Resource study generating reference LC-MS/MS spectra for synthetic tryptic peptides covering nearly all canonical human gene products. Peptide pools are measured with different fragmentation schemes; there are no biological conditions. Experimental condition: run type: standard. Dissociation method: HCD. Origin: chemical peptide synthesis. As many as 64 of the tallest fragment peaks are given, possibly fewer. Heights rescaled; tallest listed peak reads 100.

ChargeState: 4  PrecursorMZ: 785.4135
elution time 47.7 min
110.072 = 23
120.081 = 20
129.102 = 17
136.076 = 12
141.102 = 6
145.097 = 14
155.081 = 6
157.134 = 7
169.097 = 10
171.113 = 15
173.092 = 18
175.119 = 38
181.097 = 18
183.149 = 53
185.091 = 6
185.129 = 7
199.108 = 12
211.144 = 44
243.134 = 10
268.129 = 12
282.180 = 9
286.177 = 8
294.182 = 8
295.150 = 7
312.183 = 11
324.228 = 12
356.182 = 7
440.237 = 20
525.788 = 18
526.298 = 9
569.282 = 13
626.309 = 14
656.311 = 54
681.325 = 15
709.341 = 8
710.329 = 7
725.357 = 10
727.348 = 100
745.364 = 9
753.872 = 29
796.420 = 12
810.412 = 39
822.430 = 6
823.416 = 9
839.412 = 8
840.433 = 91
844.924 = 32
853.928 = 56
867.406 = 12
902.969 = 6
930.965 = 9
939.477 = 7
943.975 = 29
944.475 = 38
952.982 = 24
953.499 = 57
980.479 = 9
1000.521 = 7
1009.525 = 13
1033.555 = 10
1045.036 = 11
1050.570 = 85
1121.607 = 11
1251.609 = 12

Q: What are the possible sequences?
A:
1. TALEEHWLRDPTGLSPTLAPLLASEQHR [99%]

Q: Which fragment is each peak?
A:
m/z 110.072: immonium H
m/z 141.102: internal-AP-CO
m/z 145.097: a2
m/z 155.081: b2-H2O
m/z 157.134: internal-AL-CO
m/z 169.097: internal-AP
m/z 171.113: internal-GL
m/z 173.092: b2
m/z 175.119: y1
m/z 181.097: internal-PT-H2O
m/z 183.149: internal-PL-CO
m/z 185.091: internal-SP
m/z 185.129: internal-AL
m/z 199.108: internal-PT
m/z 211.144: internal-PL
m/z 243.134: internal-LE
m/z 282.180: internal-LAP
m/z 286.177: b3
m/z 295.150: y2-NH3
m/z 324.228: internal-PLL
m/z 440.237: y3
m/z 525.788: y9++
m/z 569.282: y4
m/z 626.309: b10++
m/z 656.311: y5
m/z 681.325: b6
m/z 709.341: y6-H2O
m/z 710.329: y6-NH3
m/z 725.357: b12++
m/z 727.348: y6
m/z 745.364: b13-NH3++
m/z 753.872: b13++
m/z 810.412: b14++
m/z 822.430: y7-H2O
m/z 840.433: y7
m/z 844.924: b15-H2O++
m/z 853.928: b15++
m/z 867.406: b7
m/z 943.975: b17-H2O++
m/z 944.475: b17-NH3++
m/z 952.982: b17++
m/z 980.479: b8
m/z 1000.521: b18-H2O++
m/z 1009.525: b18++
m/z 1045.036: b19++
m/z 1050.570: y9
m/z 1121.607: y10
m/z 1251.609: b10

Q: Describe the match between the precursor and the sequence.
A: The error is -0.3 ppm relative to the theoretical m/z of 785.4137.

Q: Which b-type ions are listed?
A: b2, b3, b6, b7, b8, b10, b12, b13, b14, b15, b17, b18 and b19.

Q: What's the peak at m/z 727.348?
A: The identity of the m/z 727.348 peak is y6: the last 6 residues (ASEQHR), charge 1+.